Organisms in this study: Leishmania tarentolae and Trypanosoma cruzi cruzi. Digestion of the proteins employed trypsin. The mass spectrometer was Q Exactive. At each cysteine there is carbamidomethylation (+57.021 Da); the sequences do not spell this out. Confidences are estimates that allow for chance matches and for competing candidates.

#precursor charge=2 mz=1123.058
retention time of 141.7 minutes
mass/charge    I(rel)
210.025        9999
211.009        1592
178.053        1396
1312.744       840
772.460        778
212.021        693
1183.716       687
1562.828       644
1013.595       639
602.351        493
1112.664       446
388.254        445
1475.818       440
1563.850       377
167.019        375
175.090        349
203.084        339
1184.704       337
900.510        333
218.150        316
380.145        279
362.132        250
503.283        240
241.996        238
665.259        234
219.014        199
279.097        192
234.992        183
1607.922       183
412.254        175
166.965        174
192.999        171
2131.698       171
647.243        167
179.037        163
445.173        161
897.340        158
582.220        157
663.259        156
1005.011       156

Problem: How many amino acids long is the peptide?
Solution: 21 residues in total.

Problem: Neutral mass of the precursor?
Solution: A neutral mass of 2244.101 Da follows from (m/z − 1.00728) × 2.

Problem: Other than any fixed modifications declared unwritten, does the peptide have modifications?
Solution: No, none.

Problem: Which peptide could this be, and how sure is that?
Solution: AMYDTTSYEAVLQGIVDAVAK
Posterior probability: 99%

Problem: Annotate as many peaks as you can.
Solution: 218.150 is y2, 388.254 is y4, 503.283 is y5, 602.351 is y6, 772.460 is y8, 900.510 is y9, 1013.595 is y10, 1112.664 is y11, 1183.716 is y12, 1312.744 is y13, 1475.818 is y14, 1562.828 is y15, 203.084 is b2, 582.220 is b5, 665.259 is b6-H2O, 175.090 is a2, 362.132 is internal YDT-H2O, 380.145 is internal YDT, 412.254 is internal AVLQ